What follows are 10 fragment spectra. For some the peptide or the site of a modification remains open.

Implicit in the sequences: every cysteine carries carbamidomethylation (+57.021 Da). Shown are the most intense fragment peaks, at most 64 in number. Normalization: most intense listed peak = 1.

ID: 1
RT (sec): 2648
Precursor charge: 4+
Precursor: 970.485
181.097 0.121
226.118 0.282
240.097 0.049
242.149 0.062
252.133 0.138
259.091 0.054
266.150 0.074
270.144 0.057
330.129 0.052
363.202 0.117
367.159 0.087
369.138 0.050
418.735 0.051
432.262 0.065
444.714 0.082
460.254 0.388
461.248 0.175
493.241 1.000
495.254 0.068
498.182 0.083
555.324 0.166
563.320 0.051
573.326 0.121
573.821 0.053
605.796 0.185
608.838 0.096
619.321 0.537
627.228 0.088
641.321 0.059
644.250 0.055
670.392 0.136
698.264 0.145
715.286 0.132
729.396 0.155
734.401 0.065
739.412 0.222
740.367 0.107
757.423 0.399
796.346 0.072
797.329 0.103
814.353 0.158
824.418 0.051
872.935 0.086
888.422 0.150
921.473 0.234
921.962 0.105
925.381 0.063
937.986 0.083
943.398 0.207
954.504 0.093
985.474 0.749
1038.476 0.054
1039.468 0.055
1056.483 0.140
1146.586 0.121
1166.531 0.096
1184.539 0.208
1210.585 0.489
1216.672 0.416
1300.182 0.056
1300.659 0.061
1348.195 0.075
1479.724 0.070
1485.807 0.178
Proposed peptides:
  QQEEEAVELQPPPPAPLSPPPPAPTAPQPPGDPLM(ox)SR 90%
Modifications: oxidation on M35
Fragment matches:
226.118  internal QP
240.097  b2-NH3
242.149  internal LQ
252.133  internal PPG
259.091  internal EE
266.150  internal PPA
270.144  internal APT
330.129  internal EEA
363.202  internal PPPA
367.159  internal PPGD
369.138  b3-NH3
444.714  y8^2
460.254  internal PPPPA
493.241  y9^2
495.254  internal PTAPQ
498.182  b4-NH3
555.324  y5-CH4SO
563.320  internal PPAPLS
605.796  y11^2
619.321  y5
627.228  b5-NH3
641.321  y12^2
644.250  b5
698.264  b6-NH3
715.286  b6
740.367  y14^2
796.346  b7-H2O
797.329  b7-NH3
814.353  b7
824.418  y8-CH4SO
872.935  y17^2
888.422  y8
921.473  y9-CH4SO
925.381  b8-H2O
943.398  b8
985.474  y9
1038.476  b9-H2O
1056.483  b9
1146.586  y11-CH4SO
1166.531  b10-H2O
1184.539  b10
1210.585  y11
1348.195  y27^2
1479.724  y14

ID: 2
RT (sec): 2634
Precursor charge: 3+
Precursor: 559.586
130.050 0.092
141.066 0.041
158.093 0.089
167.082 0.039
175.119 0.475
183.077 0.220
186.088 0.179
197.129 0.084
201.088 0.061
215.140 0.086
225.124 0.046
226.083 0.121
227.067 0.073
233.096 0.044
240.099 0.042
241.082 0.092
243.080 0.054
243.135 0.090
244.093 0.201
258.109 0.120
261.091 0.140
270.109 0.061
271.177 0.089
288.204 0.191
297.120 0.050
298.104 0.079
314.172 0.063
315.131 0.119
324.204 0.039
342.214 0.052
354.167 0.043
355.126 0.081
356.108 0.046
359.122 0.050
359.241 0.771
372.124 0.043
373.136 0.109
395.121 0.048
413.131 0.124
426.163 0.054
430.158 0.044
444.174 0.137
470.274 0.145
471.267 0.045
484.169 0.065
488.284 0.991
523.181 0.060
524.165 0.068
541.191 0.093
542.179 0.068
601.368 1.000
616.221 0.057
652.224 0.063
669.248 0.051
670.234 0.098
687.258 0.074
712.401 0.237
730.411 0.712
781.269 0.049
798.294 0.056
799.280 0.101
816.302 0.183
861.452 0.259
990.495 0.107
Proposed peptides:
  (ac)-SANEDQEMELEALR 99%
Modifications: acetylation on the N-terminus
Fragment matches:
130.050  b1
158.093  y1-NH3
175.119  y1
183.077  b2-H2O
186.088  internal AN
201.088  b2
215.140  internal EL-CO
225.124  internal EL-H2O
226.083  internal NE-H2O
233.096  internal EM-CO
240.099  internal QE-H2O
243.080  internal EM-H2O
243.135  internal EL
244.093  internal NE
258.109  internal QE
261.091  internal EM
271.177  y2-NH3
288.204  y2
297.120  b3-H2O
298.104  b3-NH3
314.172  internal LEA
315.131  b3
342.214  y3-NH3
355.126  internal EDQ-H2O
359.122  internal NED
359.241  y3
373.136  internal EDQ
426.163  b4-H2O
430.158  internal ANED
444.174  b4
470.274  y4-H2O
488.284  y4
541.191  b5-H2O
542.179  b5-NH3
601.368  y5
669.248  b6-H2O
670.234  b6-NH3
687.258  b6
712.401  y6-H2O
730.411  y6
798.294  b7-H2O
799.280  b7-NH3
816.302  b7
861.452  y7
990.495  y8

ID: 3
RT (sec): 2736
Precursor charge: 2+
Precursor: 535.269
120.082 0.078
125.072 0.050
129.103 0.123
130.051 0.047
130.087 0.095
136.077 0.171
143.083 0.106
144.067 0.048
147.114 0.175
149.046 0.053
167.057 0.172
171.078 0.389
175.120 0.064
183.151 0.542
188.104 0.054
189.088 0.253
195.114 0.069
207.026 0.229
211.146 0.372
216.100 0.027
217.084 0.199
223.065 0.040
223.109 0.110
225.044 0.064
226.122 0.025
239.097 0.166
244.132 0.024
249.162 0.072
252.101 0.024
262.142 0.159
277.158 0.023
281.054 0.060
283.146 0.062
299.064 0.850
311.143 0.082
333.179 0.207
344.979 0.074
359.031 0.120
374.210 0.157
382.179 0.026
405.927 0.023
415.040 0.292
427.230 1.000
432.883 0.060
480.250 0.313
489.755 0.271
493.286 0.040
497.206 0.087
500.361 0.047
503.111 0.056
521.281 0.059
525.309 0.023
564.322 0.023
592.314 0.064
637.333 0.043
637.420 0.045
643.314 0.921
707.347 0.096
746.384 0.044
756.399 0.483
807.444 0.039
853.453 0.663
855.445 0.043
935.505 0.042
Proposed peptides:
  N(deam)TPLYFADK 99%
Modifications: deamidation on N1
Fragment matches:
120.082  imm. F
129.103  y1-H2O
130.087  y1-NH3
136.077  imm. Y
147.114  y1
183.151  internal PL-CO
189.088  a2
211.146  internal PL
217.084  b2
244.132  y2-H2O
249.162  internal LY-CO
262.142  y2
277.158  internal LY
283.146  internal YF-CO
311.143  internal YF
333.179  y3
374.210  internal PLY
382.179  internal YFA
427.230  y7^2
480.250  y4
497.206  internal YFAD
521.281  internal PLYF
592.314  internal PLYFA
643.314  y5
707.347  internal PLYFAD
756.399  y6
853.453  y7

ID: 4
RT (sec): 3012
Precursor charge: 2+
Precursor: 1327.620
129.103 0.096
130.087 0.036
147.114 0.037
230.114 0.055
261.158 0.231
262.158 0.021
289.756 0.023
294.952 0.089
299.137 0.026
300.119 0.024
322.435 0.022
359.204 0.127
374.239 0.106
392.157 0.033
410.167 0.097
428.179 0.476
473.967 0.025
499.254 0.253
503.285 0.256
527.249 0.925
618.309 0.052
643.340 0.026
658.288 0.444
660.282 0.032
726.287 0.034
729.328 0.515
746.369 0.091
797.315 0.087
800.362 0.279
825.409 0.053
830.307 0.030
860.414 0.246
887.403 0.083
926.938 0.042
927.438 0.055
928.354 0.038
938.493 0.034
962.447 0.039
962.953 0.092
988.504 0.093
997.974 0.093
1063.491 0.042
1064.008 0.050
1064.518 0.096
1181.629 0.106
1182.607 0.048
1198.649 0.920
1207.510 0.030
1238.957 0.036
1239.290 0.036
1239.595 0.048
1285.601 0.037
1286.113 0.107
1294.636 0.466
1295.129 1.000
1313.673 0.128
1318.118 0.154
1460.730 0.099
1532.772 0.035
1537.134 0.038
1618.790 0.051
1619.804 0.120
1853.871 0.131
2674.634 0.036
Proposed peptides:
  Q(deam)STQVMAASMSAFDPLKNQDEINK 50%
  QSTQ(deam)VMAASMSAFDPLKNQDEINK 35%
The peaks do not settle the modification site.
Fragment matches, assuming the first:
129.103  y1-H2O
130.087  y1-NH3
147.114  y1
230.114  internal TQ
261.158  y2
300.119  b3-H2O
374.239  y3
428.179  b4-H2O
503.285  y4
527.249  b5-H2O
618.309  y5
658.288  b6-H2O
729.328  b7-H2O
746.369  y6
800.362  b8-H2O
860.414  y7
887.403  b9-H2O
988.504  y8
1181.629  y10-NH3
1198.649  y10
1313.673  y11
1460.730  y12
1618.790  y14

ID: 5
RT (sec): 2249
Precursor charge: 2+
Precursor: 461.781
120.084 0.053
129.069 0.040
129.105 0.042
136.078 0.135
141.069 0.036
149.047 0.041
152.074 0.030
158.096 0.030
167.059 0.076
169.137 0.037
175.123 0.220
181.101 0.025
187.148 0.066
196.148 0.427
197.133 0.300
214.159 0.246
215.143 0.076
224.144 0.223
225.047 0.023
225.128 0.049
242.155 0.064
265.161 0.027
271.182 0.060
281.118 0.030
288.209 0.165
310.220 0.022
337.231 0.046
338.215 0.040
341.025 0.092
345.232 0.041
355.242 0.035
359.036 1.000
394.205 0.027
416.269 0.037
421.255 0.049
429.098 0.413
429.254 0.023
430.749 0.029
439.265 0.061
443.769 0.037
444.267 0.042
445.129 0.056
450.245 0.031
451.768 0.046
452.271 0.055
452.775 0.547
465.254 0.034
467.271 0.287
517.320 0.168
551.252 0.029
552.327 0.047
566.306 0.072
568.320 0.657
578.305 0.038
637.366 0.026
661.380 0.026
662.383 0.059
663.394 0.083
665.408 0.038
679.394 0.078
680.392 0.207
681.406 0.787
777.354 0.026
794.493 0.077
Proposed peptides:
  QLLQPAPR 90%
Modifications: none
Fragment matches:
225.128  b2-NH3
452.775  parent-H2O^2
568.320  y5
681.406  y6
794.493  y7

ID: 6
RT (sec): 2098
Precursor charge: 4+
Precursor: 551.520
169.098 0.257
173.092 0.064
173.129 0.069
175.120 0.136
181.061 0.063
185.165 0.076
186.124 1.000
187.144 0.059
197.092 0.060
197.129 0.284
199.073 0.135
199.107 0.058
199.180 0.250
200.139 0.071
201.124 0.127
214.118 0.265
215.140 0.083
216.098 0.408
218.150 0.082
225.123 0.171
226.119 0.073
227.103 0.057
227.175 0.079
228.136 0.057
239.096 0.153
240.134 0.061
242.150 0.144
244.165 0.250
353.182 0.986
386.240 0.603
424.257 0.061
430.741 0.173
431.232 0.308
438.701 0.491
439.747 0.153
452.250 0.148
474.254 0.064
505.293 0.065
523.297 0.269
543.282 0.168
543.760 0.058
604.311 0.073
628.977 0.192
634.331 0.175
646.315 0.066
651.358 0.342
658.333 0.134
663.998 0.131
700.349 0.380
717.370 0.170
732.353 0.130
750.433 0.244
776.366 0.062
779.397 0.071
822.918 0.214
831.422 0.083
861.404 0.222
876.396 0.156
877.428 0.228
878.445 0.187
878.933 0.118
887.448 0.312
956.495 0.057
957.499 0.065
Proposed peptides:
  NVSQ(deam)ESLETKEEKPEETPK 90%
  NVSQESLETKEEKPEETPK selected as M+1 5%
A deamidated peptide is hard to tell from a heavier isotope of the unmodified one.
Modifications: deamidation on Q4
Fragment matches, assuming the first:
186.124  a2
197.092  b2-NH3
214.118  b2
244.165  y2
474.254  y4
543.760  y9^2
658.333  y11^2
663.998  y17^3
700.349  y6
779.397  y13^2
822.918  y14^2
878.445  y15-H2O^2
878.933  y15-NH3^2
887.448  y15^2
957.499  y8

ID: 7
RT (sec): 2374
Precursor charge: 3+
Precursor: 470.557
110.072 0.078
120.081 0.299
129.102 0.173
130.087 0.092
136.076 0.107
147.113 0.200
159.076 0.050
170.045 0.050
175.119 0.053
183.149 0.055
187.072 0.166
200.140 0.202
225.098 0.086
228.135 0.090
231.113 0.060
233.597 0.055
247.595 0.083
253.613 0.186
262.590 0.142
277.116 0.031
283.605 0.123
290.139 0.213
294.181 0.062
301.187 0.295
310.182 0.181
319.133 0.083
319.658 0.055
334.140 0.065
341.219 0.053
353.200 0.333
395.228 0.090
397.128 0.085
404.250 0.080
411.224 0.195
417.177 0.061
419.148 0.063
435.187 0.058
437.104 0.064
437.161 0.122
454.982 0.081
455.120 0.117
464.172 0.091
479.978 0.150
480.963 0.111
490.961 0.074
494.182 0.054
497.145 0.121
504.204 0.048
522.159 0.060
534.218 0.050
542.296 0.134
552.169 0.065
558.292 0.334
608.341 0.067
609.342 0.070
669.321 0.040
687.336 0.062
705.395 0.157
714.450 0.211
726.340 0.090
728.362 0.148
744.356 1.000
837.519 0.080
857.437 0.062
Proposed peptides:
  CAHSPIGEFTYK 99%
Modifications: only the fixed ones
Fragment matches:
110.072  imm. H
120.081  imm. F
129.102  y1-H2O
130.087  y1-NH3
136.076  imm. Y
147.113  y1
277.116  b5^2
334.140  internal GEF
411.224  y3
435.187  internal GEFT
558.292  y4
669.321  y5-H2O
687.336  y5
726.340  y6-H2O
744.356  y6
857.437  y7

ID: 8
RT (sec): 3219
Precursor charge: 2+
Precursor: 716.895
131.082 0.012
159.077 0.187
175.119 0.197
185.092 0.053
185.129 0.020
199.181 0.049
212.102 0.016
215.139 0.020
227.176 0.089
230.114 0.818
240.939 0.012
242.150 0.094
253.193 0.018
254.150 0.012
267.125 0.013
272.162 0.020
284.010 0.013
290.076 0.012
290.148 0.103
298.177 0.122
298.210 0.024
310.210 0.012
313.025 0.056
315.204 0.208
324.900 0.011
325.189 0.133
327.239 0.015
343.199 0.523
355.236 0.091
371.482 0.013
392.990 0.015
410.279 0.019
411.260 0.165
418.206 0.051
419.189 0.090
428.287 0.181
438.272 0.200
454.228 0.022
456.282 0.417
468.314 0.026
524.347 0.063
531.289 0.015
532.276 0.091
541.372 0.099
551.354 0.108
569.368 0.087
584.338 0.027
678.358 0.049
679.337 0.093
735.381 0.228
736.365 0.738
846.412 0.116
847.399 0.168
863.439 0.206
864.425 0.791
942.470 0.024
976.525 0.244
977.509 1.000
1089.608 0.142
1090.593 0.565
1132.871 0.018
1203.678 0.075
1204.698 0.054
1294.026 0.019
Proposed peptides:
  TGALLLQGFIQ(deam)DR 90%
  TGALLLQ(deam)GFIQDR 5%
The peaks do not settle the modification site.
Modifications: deamidation on Q11
Fragment matches, assuming the first:
131.082  a2
159.077  b2
175.119  y1
185.129  internal AL
199.181  internal LL-CO
212.102  b3-H2O
227.176  internal LL
230.114  b3
242.150  internal LQ
290.148  y2
315.204  a4
325.189  b4-H2O
343.199  b4
355.236  internal LLQ
419.189  y3
428.287  a5
438.272  b5-H2O
456.282  b5
532.276  y4
541.372  a6
551.354  b6-H2O
569.368  b6
679.337  y5
736.365  y6
846.412  y7-H2O
847.399  y7-NH3
864.425  y7
977.509  y8
1090.593  y9
1203.678  y10

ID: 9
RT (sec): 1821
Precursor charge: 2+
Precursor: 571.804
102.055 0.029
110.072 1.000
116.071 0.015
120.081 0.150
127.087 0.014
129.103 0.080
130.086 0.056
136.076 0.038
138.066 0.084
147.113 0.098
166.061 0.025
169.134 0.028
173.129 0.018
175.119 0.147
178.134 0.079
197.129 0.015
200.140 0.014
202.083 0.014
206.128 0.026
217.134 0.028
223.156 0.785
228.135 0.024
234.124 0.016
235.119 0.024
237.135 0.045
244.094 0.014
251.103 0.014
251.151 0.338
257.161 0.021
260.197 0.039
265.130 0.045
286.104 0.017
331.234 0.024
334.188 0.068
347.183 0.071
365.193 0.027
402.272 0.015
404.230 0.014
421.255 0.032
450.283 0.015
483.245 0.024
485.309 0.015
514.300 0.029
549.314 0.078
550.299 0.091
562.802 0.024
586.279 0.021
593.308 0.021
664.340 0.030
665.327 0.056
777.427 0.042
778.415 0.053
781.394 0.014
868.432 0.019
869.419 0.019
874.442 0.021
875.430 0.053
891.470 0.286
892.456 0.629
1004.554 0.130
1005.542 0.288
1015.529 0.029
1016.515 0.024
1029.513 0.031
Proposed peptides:
  HINIDQ(deam)FVR 99%
Modifications: deamidation on Q6
Fragment matches:
110.072  imm. H
120.081  imm. F
175.119  y1
200.140  internal IN-CO
223.156  a2
228.135  internal IN
251.151  b2
257.161  y2-NH3
347.183  b3-H2O
365.193  b3
404.230  y3-NH3
421.255  y3
550.299  y4
562.802  parent-H2O^2
593.308  b5
665.327  y5
778.415  y6
869.419  b7
874.442  y7-H2O
875.430  y7-NH3
892.456  y7
1005.542  y8

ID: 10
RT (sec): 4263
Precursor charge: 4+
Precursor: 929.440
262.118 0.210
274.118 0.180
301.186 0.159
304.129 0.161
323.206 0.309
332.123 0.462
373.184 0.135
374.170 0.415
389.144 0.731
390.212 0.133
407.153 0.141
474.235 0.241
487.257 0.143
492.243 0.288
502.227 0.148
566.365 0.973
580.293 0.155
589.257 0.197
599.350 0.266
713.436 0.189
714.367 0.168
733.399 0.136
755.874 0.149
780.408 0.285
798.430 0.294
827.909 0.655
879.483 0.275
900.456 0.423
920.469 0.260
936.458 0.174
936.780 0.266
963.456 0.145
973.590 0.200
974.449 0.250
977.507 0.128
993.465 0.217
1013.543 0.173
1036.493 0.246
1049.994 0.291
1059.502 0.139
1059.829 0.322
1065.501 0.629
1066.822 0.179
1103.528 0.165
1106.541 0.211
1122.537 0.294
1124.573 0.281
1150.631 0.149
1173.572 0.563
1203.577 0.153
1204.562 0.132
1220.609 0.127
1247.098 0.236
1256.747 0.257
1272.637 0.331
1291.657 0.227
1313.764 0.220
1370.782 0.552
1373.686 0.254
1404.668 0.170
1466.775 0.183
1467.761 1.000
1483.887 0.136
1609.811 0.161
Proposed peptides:
  EGYGLSWNSNLSGHLLSASDDHTVCLWDINAGPK selected as M+1 85%
  EGYGLSWNSN(deam)LSGHLLSASDDHTVCLWDINAGPK 5%
Modifications: only the fixed ones
Fragment matches, assuming the first:
301.186  y3
332.123  b3-H2O
389.144  b4-H2O
407.153  b4
474.235  internal TVCL
502.227  b5-H2O
589.257  b6-H2O
599.350  y6
714.367  y7
755.874  y13^2
900.456  y8
936.458  y26^3
974.449  y27^3
993.465  y18^2
1013.543  y9
1036.493  y28^3
1049.994  y19^2
1065.501  y29^3
1106.541  y20^2
1173.572  y10
1203.577  y22^2
1247.098  y23^2
1272.637  y11
1373.686  y12

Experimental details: Source organism: Homo sapiens. The protease used was trypsin. Tandem mass spectra were obtained by HCD.